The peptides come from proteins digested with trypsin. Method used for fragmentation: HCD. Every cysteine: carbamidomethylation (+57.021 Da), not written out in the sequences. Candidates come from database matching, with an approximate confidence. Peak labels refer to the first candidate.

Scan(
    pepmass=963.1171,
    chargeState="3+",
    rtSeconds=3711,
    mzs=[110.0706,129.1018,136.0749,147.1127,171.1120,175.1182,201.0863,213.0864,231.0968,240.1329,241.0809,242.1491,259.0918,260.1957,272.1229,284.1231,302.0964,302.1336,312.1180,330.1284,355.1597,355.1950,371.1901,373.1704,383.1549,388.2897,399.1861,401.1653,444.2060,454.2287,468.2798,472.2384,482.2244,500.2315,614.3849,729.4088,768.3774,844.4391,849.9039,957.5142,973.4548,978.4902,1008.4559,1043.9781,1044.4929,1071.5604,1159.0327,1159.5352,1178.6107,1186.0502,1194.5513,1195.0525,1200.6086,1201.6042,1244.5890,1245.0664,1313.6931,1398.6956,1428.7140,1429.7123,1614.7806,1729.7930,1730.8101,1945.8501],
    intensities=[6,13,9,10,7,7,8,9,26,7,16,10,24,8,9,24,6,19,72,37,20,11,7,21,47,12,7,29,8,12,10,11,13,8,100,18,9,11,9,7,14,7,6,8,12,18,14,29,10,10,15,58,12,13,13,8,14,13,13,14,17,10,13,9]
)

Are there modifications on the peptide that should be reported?
Yes: deamidation on N13.

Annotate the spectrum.
m/z 129.1018: y1-H2O+
m/z 147.1127: y1+
m/z 171.1120: AV internal
m/z 201.0863: EA internal
m/z 213.0864: DP internal
m/z 231.0968: a2+
m/z 241.0809: b2-H2O+
m/z 242.1491: AAV internal
m/z 259.0918: b2+
m/z 260.1957: y2+
m/z 272.1229: EAA internal
m/z 302.0964: N(+0.98)GE internal
m/z 302.1336: a3+
m/z 312.1180: b3-H2O+
m/z 330.1284: b3+
m/z 355.1950: PEK internal
m/z 371.1901: EAAV internal
m/z 373.1704: a4+
m/z 383.1549: b4-H2O+
m/z 388.2897: y3+
m/z 401.1653: b4+
m/z 468.2798: PEKL internal
m/z 472.2384: a5+
m/z 482.2244: b5-H2O+
m/z 500.2315: b5+
m/z 614.3849: y5+
m/z 729.4088: y6+
m/z 844.4391: y7+
m/z 957.5142: y8+
m/z 1043.9781: y19++
m/z 1071.5604: y9+
m/z 1159.0327: y21++
m/z 1159.5352: y21++ M+1
m/z 1186.0502: y22-NH3++
m/z 1194.5513: y22++
m/z 1200.6086: y10+
m/z 1201.6042: y10+ M+1
m/z 1313.6931: y11+
m/z 1428.7140: y12+
m/z 1429.7123: y12+ M+1
m/z 1614.7806: y14+
m/z 1729.7930: y15+
m/z 1730.8101: y15+ M+1

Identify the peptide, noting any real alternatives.
EEAAVATEAASQN(+0.98)GEDLENLDDPEKLK
Certainty: probable
Other candidates: nothing close